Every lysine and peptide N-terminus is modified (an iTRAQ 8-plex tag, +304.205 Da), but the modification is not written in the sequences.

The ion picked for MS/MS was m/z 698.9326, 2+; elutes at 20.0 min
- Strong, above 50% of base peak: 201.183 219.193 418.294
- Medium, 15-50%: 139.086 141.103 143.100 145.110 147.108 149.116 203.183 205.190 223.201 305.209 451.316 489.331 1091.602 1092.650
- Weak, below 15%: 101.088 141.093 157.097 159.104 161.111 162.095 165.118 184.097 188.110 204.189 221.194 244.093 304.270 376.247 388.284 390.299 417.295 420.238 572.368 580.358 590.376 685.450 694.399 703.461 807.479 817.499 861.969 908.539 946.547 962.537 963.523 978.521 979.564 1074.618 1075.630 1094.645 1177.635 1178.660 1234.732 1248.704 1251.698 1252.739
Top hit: LATLNEK
Match confidence: confident
Modified residues: only the fixed ones; Chemical formula: C48[13C]14H109N15[15N]2O18; Calculated monoisotopic mass: 1395.8547 Da; Mass error: -2.9 ppm; Cleavages seen: 6 of 6; Protein's organism: Acanthochromis polyacanthus; Measured neutral mass: 1395.851 Da; Order not shown by the fragments: none
Annotation: tag ion = 305.21 | a1 = 390.30 | b1 = 418.29 | y1 = 451.32 | b2 = 489.33 | b3-H2O = 572.37 | y2 = 580.36 | b3 = 590.38 | b4-H2O = 685.45 | y3 = 694.40 | b4 = 703.46 | y4 = 807.48 | b5 = 817.50 | y5 = 908.54 | b6 = 946.55 | y6-NH3 = 962.54 | y6 = 979.56

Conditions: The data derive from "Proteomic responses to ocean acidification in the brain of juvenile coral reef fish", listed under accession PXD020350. The sample derives from Acanthochromis polyacanthus. Sample conditions: material: whole brain; time: juvenile, 5 weeks old; extract: protein, tryptic peptides, SCX fractionated; mixed channels: control and elevated CO2 (short-term, long-term, inter-generational) for sensitive and tolerant parental phenotypes. Digestion: trypsin. Instrument of acquisition: Q Exactive HF.